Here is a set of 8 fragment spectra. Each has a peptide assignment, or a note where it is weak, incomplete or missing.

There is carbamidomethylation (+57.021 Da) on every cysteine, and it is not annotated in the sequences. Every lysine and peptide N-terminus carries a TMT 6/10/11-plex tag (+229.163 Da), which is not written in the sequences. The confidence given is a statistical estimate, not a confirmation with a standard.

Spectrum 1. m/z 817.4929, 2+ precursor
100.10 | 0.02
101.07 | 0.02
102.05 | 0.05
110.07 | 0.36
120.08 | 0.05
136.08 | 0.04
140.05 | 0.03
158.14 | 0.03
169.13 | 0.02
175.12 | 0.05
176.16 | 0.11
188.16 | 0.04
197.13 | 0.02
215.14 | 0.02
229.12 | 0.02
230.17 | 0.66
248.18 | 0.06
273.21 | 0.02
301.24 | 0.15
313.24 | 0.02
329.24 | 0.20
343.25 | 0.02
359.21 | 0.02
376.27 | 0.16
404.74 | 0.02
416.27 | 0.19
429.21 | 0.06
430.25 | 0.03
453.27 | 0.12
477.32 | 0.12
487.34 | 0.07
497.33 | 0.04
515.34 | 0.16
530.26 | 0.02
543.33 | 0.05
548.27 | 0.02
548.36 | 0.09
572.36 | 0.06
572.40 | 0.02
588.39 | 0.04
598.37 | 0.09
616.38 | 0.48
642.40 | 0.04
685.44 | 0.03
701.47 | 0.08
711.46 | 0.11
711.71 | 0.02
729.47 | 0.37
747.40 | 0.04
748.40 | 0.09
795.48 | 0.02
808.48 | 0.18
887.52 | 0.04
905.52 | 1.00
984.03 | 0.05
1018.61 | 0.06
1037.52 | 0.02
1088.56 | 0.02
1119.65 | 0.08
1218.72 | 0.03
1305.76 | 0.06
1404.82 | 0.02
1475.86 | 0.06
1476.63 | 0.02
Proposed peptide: VSVTLPPYATK (prob. 90%)
Calculated monoisotopic mass: 1632.9856 Da
Intensity explained: 74%
Species: Nematostella vectensis
Identified fragments: Y immonium (136.08) | int(TL-H2O) (197.13) | int(TL) (215.14) | cleaved tag (230.17) | a1 (301.24) | b1 (329.24) | y1 (376.27) | y5++ (404.74) | b2 (416.27) | int(PPYA) (429.21) | y6++ (453.27) | y2 (477.32) | a3 (487.34) | b3-H2O (497.33) | b3 (515.34) | int(PPYAT) (530.26) | y3 (548.36) | a4 (588.39) | b4-H2O (598.37) | b4 (616.38) | a5 (701.47) | b5 (729.47) | y5 (808.48) | y6-H2O (887.52) | y6 (905.52) | y7 (1018.61) | y8 (1119.65) | y9 (1218.72) | y10 (1305.76)

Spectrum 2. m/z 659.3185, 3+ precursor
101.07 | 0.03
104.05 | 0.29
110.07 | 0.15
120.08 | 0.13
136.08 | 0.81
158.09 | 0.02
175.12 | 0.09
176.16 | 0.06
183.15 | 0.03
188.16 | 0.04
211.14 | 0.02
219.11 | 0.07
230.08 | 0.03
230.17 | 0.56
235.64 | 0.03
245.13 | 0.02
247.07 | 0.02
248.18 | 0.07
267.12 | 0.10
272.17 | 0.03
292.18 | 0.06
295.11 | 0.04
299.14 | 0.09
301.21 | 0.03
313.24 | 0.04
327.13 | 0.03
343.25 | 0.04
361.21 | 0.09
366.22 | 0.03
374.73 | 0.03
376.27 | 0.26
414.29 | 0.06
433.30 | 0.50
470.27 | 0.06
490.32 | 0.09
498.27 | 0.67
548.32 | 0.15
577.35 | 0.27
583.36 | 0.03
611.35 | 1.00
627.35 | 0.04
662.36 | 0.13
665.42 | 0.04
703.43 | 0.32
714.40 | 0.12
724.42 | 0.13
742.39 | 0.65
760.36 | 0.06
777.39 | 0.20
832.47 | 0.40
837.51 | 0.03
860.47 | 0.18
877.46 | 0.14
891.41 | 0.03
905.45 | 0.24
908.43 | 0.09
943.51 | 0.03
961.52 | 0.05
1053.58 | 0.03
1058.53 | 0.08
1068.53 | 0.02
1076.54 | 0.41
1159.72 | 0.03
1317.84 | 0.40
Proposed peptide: MHLMYYMDNDGK (prob. 99%)
Calculated monoisotopic mass: 1974.9408 Da
Intensity explained: 65%
Species: Nematostella vectensis
Identified fragments: M immonium (104.05) | H immonium (110.07) | Y immonium (136.08) | int(DN) (230.08) | cleaved tag (230.17) | int(LM) (245.13) | int(MD) (247.07) | int(MY-CO) (267.12) | int(MY) (295.11) | int(YY-CO) (299.14) | int(YY) (327.13) | b1 (361.21) | y1 (376.27) | y2 (433.30) | a2 (470.27) | b2 (498.27) | y3 (548.32) | a3 (583.36) | b3 (611.35) | y4 (662.36) | a4 (714.40) | b4 (742.39) | y5-NH3 (760.36) | y5 (777.39) | a5 (877.46) | b5 (905.45) | y6 (908.43)

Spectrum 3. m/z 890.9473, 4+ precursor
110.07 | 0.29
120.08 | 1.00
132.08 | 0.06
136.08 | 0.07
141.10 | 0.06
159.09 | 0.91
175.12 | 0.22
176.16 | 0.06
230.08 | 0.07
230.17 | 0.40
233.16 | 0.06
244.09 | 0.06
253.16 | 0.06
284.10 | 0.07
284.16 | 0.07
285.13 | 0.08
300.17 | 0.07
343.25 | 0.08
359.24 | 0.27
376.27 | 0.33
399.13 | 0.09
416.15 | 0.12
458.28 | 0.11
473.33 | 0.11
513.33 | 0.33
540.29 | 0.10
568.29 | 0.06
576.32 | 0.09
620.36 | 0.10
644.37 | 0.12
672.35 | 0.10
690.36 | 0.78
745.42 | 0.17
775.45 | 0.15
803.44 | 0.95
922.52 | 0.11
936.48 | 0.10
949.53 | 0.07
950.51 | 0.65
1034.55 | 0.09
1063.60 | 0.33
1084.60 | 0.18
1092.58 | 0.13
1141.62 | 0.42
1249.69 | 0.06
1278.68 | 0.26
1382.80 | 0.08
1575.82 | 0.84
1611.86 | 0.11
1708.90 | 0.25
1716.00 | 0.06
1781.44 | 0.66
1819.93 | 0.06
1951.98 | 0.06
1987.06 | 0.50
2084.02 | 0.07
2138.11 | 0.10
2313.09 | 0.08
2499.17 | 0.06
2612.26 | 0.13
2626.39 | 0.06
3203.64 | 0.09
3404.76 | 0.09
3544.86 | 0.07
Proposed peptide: GSTTNLFIWNDMNEPSVFHGPEITMHK (prob. 99%)
Calculated monoisotopic mass: 3559.7634 Da
Intensity explained: 63%
Species: Nematostella vectensis
Identified fragments: H immonium (110.07) | F immonium (120.08) | W immonium (159.09) | int(ND) (230.08) | cleaved tag (230.17) | int(NE) (244.09) | int(PSV) (284.16) | int(FH) (285.13) | int(IW) (300.17) | y1 (376.27) | int(WND) (416.15) | y2 (513.33) | int(PSVFH) (568.29) | b4 (576.32) | y3 (644.37) | b5-H2O (672.35) | b5 (690.36) | y4 (745.42) | a6 (775.45) | b6 (803.44) | a7 (922.52) | b7 (950.51) | b8 (1063.60) | y7 (1084.60) | y8 (1141.62) | y9 (1278.68) | y13 (1708.90) | y14-H2O (1819.93) | y15 (1951.98)

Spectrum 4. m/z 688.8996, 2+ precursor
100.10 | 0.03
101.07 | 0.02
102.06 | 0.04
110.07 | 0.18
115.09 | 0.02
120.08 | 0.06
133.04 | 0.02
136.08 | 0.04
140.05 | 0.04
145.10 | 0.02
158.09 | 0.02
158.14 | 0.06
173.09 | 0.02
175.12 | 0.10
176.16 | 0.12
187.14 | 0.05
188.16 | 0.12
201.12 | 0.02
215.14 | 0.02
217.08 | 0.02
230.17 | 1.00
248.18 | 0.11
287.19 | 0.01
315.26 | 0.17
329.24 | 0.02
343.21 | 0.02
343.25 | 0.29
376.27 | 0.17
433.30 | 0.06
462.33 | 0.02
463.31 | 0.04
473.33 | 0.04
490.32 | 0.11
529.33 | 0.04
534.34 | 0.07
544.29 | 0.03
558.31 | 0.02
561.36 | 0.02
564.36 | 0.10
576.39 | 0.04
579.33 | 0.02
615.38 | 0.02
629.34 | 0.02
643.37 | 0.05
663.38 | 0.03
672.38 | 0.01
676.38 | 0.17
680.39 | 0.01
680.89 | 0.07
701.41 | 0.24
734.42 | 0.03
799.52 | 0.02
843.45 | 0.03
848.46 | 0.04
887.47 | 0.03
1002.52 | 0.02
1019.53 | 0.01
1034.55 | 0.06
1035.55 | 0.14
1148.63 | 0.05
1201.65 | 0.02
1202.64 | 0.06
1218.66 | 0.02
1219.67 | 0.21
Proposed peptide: LWNAETGK (prob. 95%)
Calculated monoisotopic mass: 1375.7865 Da
Intensity explained: 44%
Species: Nematostella vectensis
Identified fragments: E immonium (102.06) | cleaved tag (230.17) | a1 (315.26) | b1 (343.25) | y1 (376.27) | y2 (433.30) | b2 (529.33) | y3 (534.34) | a3 (615.38) | b3 (643.37) | y4 (663.38) | precursor-NH3++ (680.39) | y5 (734.42) | b5 (843.45) | y6 (848.46) | y7 (1034.55)

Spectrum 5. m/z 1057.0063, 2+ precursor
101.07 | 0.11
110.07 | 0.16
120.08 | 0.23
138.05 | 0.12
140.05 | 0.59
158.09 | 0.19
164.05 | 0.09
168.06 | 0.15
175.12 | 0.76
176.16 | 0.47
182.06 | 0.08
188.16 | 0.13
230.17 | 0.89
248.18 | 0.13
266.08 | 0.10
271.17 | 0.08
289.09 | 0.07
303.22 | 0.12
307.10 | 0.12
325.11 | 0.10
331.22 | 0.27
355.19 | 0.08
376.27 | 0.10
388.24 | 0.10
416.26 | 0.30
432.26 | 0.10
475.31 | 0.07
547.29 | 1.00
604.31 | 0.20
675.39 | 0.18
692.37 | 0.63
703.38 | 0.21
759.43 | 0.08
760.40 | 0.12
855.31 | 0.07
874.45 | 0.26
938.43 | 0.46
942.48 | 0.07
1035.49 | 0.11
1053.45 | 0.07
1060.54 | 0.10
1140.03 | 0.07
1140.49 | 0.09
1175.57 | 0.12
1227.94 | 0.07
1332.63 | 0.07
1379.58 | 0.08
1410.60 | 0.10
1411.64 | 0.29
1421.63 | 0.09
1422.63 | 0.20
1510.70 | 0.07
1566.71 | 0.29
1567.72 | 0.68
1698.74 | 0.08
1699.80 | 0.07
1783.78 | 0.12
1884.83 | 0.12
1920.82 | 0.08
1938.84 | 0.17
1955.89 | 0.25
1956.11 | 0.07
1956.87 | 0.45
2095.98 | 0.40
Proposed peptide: TTDGVGNVSDMDFEQLR (prob. 99%)
Calculated monoisotopic mass: 2111.9996 Da
Intensity explained: 52%
Species: Nematostella vectensis
Identified fragments: Q immonium (101.07) | F immonium (120.08) | y1-NH3 (158.09) | y1 (175.12) | cleaved tag (230.17) | y2-NH3 (271.17) | a1 (303.22) | b1 (331.22) | y3 (416.26) | b2 (432.26) | b3 (547.29) | b4 (604.31) | a5 (675.39) | y5 (692.37) | b5 (703.38) | b6 (760.40) | b7 (874.45) | y7 (938.43) | y8 (1053.45) | b9 (1060.54) | y9 (1140.49) | b10 (1175.57) | b12 (1421.63) | y14 (1566.71)

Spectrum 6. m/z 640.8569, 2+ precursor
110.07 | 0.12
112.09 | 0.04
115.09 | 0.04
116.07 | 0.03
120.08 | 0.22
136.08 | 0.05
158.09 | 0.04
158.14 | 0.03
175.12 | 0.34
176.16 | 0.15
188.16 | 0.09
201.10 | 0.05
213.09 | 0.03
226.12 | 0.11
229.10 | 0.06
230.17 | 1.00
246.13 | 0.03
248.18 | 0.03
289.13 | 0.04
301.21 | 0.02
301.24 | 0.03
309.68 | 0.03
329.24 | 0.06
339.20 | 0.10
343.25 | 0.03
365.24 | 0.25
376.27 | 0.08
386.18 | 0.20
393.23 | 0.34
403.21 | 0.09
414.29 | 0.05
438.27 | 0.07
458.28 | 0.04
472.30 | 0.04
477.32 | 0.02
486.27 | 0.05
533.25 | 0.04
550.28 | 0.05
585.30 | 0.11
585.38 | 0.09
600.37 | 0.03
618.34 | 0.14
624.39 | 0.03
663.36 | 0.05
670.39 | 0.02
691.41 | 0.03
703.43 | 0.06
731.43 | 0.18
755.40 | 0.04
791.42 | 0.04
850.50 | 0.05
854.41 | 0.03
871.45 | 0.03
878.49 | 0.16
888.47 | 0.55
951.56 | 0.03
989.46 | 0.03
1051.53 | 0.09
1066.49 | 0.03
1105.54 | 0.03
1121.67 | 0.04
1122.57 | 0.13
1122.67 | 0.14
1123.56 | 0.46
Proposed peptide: YPQLFPMR (prob. 98%)
Calculated monoisotopic mass: 1279.6950 Da
Intensity explained: 65%
Species: Nematostella vectensis
Identified fragments: R-NH3 immonium (112.09) | F immonium (120.08) | Y immonium (136.08) | y1-NH3 (158.09) | y1 (175.12) | int(PM-CO) (201.10) | int(PQ) (226.12) | int(PM) (229.10) | cleaved tag (230.17) | y2-NH3 (289.13) | int(PQL) (339.20) | a1 (365.24) | y3-NH3 (386.18) | b1 (393.23) | y3 (403.21) | int(PQLF) (486.27) | y4-NH3 (533.25) | y4 (550.28) | b3 (618.34) | y5 (663.36) | a4 (703.43) | b4 (731.43) | y6 (791.42) | a5 (850.50) | y7-NH3 (871.45) | b5 (878.49) | y7 (888.47)

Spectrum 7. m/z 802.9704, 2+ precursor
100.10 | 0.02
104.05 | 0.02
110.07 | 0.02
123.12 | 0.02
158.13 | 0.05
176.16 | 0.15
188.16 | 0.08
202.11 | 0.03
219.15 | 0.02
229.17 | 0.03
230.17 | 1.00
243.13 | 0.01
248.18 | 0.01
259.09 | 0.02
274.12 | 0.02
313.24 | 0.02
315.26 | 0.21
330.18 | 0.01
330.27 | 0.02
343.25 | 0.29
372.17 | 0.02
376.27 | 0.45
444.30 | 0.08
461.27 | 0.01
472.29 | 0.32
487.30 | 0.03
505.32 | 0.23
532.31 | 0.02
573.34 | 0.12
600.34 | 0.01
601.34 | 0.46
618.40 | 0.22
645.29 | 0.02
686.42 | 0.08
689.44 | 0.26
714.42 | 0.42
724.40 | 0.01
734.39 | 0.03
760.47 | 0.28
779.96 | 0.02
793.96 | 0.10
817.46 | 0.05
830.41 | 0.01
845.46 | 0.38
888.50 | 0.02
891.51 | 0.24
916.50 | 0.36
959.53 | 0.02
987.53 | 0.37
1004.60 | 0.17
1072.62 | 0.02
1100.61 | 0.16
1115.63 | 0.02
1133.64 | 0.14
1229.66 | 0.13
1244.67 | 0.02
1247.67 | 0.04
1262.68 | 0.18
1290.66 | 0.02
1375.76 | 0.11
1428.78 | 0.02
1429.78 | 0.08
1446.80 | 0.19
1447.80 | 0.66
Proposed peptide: LEERETLEK (prob. 50%); alternatively something unlisted (prob. 50%)
Identified fragments: cleaved tag (230.17) | int(LE) (243.13) | int(EE) (259.09) | a1 (315.26) | b1 (343.25) | y1 (376.27) | a2 (444.30) | b2 (472.29) | y2-H2O (487.30) | y2 (505.32) | a3 (573.34) | b3 (601.34) | y3 (618.40) | precursor-H2O++ (793.96) | a6 (959.53) | b6 (987.53) | y6 (1004.60) | a7 (1072.62) | b7 (1100.61) | y7-H2O (1115.63) | y7 (1133.64) | b8 (1229.66) | y8-H2O (1244.67) | y8 (1262.68)

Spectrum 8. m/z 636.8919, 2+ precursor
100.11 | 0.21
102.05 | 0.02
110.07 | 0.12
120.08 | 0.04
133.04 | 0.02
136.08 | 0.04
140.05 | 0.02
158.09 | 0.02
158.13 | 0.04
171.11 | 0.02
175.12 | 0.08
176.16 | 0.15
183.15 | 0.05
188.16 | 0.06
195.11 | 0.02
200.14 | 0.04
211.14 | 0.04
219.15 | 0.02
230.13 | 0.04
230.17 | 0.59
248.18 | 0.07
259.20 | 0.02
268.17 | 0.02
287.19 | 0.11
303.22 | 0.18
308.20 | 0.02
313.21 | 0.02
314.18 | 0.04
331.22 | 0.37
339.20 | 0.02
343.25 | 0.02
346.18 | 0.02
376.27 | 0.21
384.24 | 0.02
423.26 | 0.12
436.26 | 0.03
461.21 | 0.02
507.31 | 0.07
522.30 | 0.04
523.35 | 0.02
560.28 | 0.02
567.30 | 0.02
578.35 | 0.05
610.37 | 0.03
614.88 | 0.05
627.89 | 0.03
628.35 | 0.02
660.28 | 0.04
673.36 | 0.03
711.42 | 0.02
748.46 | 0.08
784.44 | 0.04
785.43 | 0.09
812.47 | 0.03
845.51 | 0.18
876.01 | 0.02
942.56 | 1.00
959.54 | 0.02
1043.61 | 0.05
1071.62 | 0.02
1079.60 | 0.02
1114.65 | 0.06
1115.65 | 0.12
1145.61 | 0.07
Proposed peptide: TPPLGAMK (prob. 85%); alternatively something unlisted (prob. 15%)
Calculated monoisotopic mass: 1271.7677 Da
Intensity explained: 60%
Species: Nematostella vectensis
Identified fragments: int(LG) (171.11) | int(PL-CO) (183.15) | int(PP) (195.11) | int(PL) (211.14) | cleaved tag (230.17) | int(PLG) (268.17) | a1 (303.22) | int(PPL) (308.20) | b1 (331.22) | int(PLGA) (339.20) | y1 (376.27) | y6++ (423.26) | int(PPLGA) (436.26) | y2 (507.31) | int(PPLGAM) (567.30) | y3 (578.35) | precursor-H2O++ (627.89) | y5 (748.46) | y6 (845.51) | y7 (942.56)

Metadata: This one is from Nematostella vectensis. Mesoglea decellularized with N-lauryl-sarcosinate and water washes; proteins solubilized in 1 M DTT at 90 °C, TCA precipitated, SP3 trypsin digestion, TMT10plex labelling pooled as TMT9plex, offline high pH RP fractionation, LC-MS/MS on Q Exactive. The proteins had been digested by trypsin. The measurements were made on Q Exactive.